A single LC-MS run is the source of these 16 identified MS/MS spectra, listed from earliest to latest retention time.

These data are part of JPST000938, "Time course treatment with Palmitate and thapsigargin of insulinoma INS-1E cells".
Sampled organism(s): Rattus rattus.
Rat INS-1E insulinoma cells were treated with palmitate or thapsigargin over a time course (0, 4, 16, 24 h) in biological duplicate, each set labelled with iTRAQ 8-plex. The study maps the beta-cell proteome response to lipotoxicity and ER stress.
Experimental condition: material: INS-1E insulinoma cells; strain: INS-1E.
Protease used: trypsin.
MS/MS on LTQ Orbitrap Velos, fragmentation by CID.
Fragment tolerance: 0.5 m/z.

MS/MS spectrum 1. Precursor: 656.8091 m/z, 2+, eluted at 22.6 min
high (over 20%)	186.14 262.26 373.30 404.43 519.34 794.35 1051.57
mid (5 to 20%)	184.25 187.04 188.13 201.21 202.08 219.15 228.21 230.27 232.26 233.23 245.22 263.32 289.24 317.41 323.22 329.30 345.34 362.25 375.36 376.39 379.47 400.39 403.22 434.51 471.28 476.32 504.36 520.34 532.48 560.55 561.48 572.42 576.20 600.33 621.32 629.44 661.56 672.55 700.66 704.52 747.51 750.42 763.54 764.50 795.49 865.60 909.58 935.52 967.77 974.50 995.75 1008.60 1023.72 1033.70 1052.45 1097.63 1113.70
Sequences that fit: {"(+304.21)-VDC(+57.02)ADADSR": "secure"}
Theoretical neutral mass: 1311.6032 Da
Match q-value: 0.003
Precursor neutral mass: 1311.604 Da
Marked peaks:
y2+ 262.26
b2+ 519.34
y7+ 794.35
b1+ 404.43
b7+ 1051.57
b2+ 13C 520.34
b7+ 13C 1052.45
b5+ 865.60
y7+ 13C 795.49
y2-NH3+ 245.22
y8+ 909.58
b3-H2O+ 661.56
b4+ 750.42

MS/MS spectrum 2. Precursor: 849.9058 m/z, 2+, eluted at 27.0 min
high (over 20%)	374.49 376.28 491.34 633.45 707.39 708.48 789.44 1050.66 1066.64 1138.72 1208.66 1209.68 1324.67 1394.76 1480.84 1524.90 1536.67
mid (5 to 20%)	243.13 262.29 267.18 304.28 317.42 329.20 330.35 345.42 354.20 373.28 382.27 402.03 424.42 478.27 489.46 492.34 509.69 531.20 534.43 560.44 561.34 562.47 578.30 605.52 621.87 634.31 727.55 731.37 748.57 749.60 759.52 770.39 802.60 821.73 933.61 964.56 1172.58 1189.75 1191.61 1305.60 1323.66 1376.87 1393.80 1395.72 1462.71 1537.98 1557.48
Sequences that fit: {"(+304.21)-ADASSSQDSELER": "secure"}
Theoretical neutral mass: 1697.8011 Da
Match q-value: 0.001
Precursor neutral mass: 1697.797 Da
Marked peaks:
y5+ 633.45
b2+ 491.34
y11+ 1208.66
b8+ 1066.64
y11+ 13C 1209.68
b1+ 376.28
y9+ 1050.66
b12+ 1524.90
a5+ 708.48
y12+ 1323.66
a3+ 534.43
b3+ 562.47
b2+ 13C 492.34
y2+ 304.28
y5+ 13C 634.31
y11-NH3+ 1191.61
y6+ 748.57
b7-H2O+ 933.61
y12-H2O+ 1305.60
y6+ 13C 749.60

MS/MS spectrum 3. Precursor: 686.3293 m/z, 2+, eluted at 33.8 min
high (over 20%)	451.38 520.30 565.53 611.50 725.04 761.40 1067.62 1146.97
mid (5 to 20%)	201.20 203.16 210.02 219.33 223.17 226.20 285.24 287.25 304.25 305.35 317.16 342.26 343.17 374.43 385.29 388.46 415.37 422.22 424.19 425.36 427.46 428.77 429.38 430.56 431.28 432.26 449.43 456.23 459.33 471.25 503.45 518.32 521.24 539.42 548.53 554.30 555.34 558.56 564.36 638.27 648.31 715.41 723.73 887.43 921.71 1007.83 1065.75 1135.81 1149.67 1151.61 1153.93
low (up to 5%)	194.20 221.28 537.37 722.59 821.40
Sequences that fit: {"(+42.01)-M(+15.99)ENSQLC(+57.02)K(+304.21)": "probable"}
Theoretical neutral mass: 1370.6477 Da
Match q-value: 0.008
Precursor neutral mass: 1370.644 Da
Marked peaks:
y2+ 611.50
y1+ 451.38
b4+ 520.30
b6+ 761.40
b3-H2O+ 415.37
b5+ 648.31
b4+ 13C 521.24

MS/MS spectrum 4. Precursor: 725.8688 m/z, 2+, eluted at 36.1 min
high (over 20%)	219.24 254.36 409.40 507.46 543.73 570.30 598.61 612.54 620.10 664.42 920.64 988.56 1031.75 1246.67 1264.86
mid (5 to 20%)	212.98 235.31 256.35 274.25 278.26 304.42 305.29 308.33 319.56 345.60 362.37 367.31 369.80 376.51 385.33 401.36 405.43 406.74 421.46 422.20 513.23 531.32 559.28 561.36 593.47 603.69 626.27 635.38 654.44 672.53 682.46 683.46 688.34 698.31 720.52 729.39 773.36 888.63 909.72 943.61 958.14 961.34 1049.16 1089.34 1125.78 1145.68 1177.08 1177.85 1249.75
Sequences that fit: {"(+304.21)-GTEQSLQESPA": "secure"}
Theoretical neutral mass: 1449.7254 Da
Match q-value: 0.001
Precursor neutral mass: 1449.723 Da
Marked peaks:
b9+ 1264.86
b6+ 920.64
b9-H2O+ 1246.67
y9+ 988.56
y5+ 531.32
y4-H2O+ 385.33
b4+ 720.52
y3+ 274.25
b1+ 362.37

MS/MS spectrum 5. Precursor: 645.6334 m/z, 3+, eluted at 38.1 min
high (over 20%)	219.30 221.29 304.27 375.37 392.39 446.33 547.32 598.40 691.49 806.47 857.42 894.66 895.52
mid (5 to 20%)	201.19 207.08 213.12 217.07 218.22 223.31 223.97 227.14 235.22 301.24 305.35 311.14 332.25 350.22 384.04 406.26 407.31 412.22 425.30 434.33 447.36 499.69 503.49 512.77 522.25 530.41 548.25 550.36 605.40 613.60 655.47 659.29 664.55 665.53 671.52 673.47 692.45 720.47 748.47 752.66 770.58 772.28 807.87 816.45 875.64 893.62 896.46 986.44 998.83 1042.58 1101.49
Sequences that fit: {"(+304.21)-SSADTEFSDGSTAAER": "secure"}
Theoretical neutral mass: 1933.8808 Da
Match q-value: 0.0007
Precursor neutral mass: 1933.878 Da
Marked peaks:
y4+ 446.33
y3+ 375.37
b6+ 895.52
y7+ 691.49
y2+ 304.27
y5+ 547.32
y8+ 806.47
b1+ 392.39
y7+ 13C 692.45
y7-H2O+ 673.47
y9+ 893.62
b5-H2O+ 748.47
b6+ 13C 896.46
b3+ 550.36
y4++ 223.97
b4+ 665.53
b7+ 1042.58
b14++ 816.45

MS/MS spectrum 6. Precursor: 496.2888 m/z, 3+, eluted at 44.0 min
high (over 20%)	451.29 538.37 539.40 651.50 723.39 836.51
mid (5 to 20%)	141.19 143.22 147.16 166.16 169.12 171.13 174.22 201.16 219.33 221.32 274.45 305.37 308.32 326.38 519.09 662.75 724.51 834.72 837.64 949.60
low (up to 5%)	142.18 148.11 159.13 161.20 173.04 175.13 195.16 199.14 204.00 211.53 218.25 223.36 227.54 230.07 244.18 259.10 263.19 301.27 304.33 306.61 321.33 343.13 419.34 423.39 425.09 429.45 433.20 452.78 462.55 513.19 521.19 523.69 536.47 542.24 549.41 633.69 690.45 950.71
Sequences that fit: {"(+304.21)-TDSDIISK(+304.21)": "probable"}
Theoretical neutral mass: 1485.8500 Da
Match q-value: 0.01
Precursor neutral mass: 1485.845 Da
Marked peaks:
y2+ 538.37
y1+ 451.29
b5+ 836.51
b4+ 723.39
y2+ 13C 539.40
y3+ 651.50
b5+ 13C 837.64
b4+ 13C 724.51
y3++ 326.38
b7++ 519.09
b6+ 949.60

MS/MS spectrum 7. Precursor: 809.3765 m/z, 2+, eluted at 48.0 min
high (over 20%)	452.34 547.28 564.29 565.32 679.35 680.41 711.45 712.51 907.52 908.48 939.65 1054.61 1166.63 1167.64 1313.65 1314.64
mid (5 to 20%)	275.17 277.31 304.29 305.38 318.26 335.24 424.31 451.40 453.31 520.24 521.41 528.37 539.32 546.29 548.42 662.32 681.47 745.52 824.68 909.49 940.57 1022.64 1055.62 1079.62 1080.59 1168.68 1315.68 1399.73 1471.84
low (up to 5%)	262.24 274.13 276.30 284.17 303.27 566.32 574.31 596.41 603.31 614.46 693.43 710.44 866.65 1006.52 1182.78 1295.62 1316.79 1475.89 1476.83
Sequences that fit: {"(+304.21)-FSGDLDDQTC(+57.02)R": "secure"}
Theoretical neutral mass: 1616.7407 Da
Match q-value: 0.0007
Precursor neutral mass: 1616.738 Da
Marked peaks:
y5+ 679.35
y4+ 564.29
b4+ 711.45
y7+ 907.52
b6+ 939.65
b7+ 1054.61
b1+ 452.34
y10+ 1166.63
y5+ 13C 680.41
y7+ 13C 908.48
b4+ 13C 712.51
y4+ 13C 565.32
y10+ 13C 1167.64
y4-NH3+ 547.28
b6+ 13C 940.57
b7+ 13C 1055.62
a1+ 424.31
y9+ 1079.62
y4-H2O+ 546.29
b2-H2O+ 521.41
y2+ 335.24
y8+ 1022.64
b1+ 13C 453.31
y2-NH3+ 318.26
y5-NH3+ 662.32
b5+ 824.68
y4-NH3+ 13C 548.42
b2+ 539.32
b3+ 596.41
b8+ 1182.78
b4-H2O+ 693.43

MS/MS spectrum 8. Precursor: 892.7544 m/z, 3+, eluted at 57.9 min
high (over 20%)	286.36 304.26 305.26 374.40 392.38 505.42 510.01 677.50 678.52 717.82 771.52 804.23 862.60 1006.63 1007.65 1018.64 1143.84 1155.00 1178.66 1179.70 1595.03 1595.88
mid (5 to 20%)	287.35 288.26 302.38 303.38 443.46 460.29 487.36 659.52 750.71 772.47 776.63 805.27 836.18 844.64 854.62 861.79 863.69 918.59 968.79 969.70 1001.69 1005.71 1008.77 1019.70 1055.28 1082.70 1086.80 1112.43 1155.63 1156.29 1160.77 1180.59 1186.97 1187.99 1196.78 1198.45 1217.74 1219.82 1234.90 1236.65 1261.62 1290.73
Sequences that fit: {"(+304.21)-SLGDVDDGDTVTDFM(+15.99)AQERER": "probable"}
Theoretical neutral mass: 2675.2288 Da
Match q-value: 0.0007
Precursor neutral mass: 2675.241 Da
Marked peaks:
b4+ 677.50
b7+ 1006.63
y2+ 304.26
b9+ 1178.66
b1+ 392.38
b7+ 13C 1007.65
b9+ 13C 1179.70
b4+ 13C 678.52
b2+ 505.42
y6-NH3+ 771.52
b14-H2O++ 862.60
b5+ 776.63
y14++ 836.18
y8+ 1082.70
b2-H2O+ 487.36
y19++ 1086.80
y6-NH3+ 13C 772.47
y7-NH3+ 918.59
b4-H2O+ 659.52
y3+ 460.29

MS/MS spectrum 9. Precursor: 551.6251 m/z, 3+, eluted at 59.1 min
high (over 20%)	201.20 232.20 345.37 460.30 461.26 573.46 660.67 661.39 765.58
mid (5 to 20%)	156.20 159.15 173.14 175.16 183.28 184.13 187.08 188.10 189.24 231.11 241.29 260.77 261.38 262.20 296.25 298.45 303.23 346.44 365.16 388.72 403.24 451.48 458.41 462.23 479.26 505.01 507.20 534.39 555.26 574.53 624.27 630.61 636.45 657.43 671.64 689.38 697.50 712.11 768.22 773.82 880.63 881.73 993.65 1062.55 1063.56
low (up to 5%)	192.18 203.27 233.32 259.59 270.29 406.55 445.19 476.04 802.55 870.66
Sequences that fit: {"(+304.21)-TTEEDLSIDIGR": "secure"}
Theoretical neutral mass: 1651.8571 Da
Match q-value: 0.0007
Precursor neutral mass: 1651.853 Da
Marked peaks:
y4+ 460.30
y6+ 660.67
y3+ 345.37
y5+ 573.46
y2+ 232.20
b4+ 765.58
b3+ 636.45
b6+ 993.65
b5+ 880.63
y5+ 13C 574.53
y1+ 175.16
y8++ 445.19
b1+ 406.55

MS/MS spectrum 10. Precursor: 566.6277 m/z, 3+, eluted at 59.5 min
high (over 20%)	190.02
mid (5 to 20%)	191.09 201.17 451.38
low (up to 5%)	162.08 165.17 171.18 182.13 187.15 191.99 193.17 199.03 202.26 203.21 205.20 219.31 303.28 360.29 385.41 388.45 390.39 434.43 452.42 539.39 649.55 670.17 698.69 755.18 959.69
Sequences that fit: {"(+42.01)-M(+15.99)LGPEGGEGYVVK(+304.21)": "probable"}
Theoretical neutral mass: 1696.8649 Da
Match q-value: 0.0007
Precursor neutral mass: 1696.861 Da
Marked peaks:
b1+ 190.02
y1+ 451.38
b2+ 303.28
b3+ 360.29
y1+ 13C 452.42
y11++ 698.69
y12++ 755.18

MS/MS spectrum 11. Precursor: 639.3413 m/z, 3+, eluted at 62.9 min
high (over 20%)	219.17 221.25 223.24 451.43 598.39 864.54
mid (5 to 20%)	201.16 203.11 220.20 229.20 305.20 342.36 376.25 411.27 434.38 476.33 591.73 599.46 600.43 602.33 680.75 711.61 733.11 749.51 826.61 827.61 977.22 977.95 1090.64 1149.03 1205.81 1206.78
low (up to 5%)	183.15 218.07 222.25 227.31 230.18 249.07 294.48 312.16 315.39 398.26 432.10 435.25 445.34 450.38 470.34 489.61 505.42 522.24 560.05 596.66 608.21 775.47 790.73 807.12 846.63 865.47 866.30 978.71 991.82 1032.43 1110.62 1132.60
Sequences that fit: {"(+304.21)-EADEDLLDIM(+15.99)K(+304.21)": "secure"}
Theoretical neutral mass: 1915.0070 Da
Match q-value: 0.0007
Precursor neutral mass: 1915.002 Da
Marked peaks:
y2+ 598.39
y1+ 451.43
b5+ 864.54
y2+ 13C 599.46
y4+ 826.61
y3+ 711.61
b7+ 1090.64
b8+ 1205.81
b4+ 749.51
y4+ 13C 827.61
y5++ 470.34
b5+ 13C 865.47
b2+ 505.42

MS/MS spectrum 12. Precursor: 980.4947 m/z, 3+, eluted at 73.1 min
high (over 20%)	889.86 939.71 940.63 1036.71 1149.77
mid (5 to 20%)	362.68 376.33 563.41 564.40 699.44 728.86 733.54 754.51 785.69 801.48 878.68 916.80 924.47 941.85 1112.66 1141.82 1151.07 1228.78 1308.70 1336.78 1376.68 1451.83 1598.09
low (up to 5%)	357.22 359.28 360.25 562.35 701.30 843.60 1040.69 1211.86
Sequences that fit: {"(+304.21)-TGTDPIFIDADFNSTTPGGPIGGQTR": "probable"}
Theoretical neutral mass: 2938.4615 Da
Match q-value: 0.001
Precursor neutral mass: 2938.462 Da
Marked peaks:
y10+ 939.71
y10+ 13C 940.63
b8+ 1149.77
b6+ 889.86
b7+ 1036.71
y12+ 1141.82
y13+ 1228.78
y8+ 785.69
b12+ 1598.09

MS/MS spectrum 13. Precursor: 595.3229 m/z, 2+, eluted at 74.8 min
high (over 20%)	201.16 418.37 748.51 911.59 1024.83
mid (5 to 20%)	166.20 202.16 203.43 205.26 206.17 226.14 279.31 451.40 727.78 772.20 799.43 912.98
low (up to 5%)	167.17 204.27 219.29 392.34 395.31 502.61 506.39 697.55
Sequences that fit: {"(+304.21)-ITNDYIF": "probable"}
Theoretical neutral mass: 1188.6333 Da
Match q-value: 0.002
Precursor neutral mass: 1188.631 Da
Marked peaks:
b6+ 1024.83
b5+ 911.59
b1+ 418.37
b4+ 748.51
y2+ 279.31
y1+ 166.20

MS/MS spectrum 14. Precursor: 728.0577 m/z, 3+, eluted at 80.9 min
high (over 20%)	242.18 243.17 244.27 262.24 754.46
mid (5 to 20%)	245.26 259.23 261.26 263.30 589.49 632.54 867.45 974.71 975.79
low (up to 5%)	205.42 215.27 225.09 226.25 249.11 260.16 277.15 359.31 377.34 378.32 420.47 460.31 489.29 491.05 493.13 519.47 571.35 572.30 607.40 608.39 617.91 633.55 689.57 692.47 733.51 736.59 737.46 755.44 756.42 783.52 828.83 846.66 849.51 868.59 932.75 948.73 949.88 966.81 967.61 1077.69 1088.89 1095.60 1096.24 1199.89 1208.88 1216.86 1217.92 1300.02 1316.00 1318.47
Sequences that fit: {"(+304.21)-DVLTLQLEVLM(+15.99)ETDSR": "secure"}
Theoretical neutral mass: 2181.1506 Da
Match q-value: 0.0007
Precursor neutral mass: 2181.151 Da
Marked peaks:
y2+ 262.24
y6+ 754.46
b6+ 974.71
y7+ 867.45
b3+ 632.54
b6+ 13C 975.79
b1+ 420.47
y5+ 607.40
y7+ 13C 868.59
y6+ 13C 755.44
y6-NH3+ 737.46
y3+ 377.34
y4-H2O+ 460.31
b5+ 846.66
b3+ 13C 633.55
b4+ 733.51
y7-H2O+ 849.51
y3-H2O+ 359.31
b8+ 1216.86
b2+ 519.47
y5+ 13C 608.39
b9+ 1316.00
y9+ 1095.60
b8+ 13C 1217.92

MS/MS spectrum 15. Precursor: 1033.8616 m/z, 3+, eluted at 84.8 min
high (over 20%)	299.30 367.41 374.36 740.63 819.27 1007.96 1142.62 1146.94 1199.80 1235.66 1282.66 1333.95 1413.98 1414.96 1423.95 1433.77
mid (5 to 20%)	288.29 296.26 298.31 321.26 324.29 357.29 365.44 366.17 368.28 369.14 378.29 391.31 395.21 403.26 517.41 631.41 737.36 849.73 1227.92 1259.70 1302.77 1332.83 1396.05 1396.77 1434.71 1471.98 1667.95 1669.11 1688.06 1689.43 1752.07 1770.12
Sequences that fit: {"(+304.21)-SFSNEC(+57.02)LGTIGPVTPLDASDFALDIR": "probable"}
Theoretical neutral mass: 3098.5537 Da
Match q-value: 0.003
Precursor neutral mass: 3098.563 Da
Marked peaks:
b10+ 1413.98
y13+ 1433.77
b4+ 740.63
b7+ 1142.62
y11+ 1235.66
b9-H2O+ 1282.66
b10+ 13C 1414.96
b8+ 1199.80
y7+ 849.73
y2+ 288.29
b10-NH3+ 1396.77
y12+ 1332.83
y3+ 403.26
y13+ 13C 1434.71
b10-H2O+ 1396.05

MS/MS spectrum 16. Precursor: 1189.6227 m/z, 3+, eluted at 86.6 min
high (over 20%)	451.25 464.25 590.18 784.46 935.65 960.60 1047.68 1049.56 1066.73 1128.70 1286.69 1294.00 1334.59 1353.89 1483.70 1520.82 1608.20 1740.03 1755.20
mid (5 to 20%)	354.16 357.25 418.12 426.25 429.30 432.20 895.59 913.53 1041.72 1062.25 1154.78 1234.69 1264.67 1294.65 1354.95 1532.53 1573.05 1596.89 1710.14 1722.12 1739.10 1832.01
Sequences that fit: {"(+42.01)-ASDEGK(+304.21)LFVGGLSFDTNEQALEQVFSK(+304.21)": "probable"}
Theoretical neutral mass: 3565.8402 Da
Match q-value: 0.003
Precursor neutral mass: 3565.846 Da
Marked peaks:
b9+ 1294.00
b14+ 1755.20
b12+ 1520.82
b15++ 935.65
b7+ 1047.68
y1+ 451.25
y18-H2O++ 1128.70
b13+ 1608.20
y4+ 784.46
y9+ 1353.89
y6+ 1041.72
y9+ 13C 1354.95
y7+ 1154.78
y5-NH3+ 895.59
y11+ 1596.89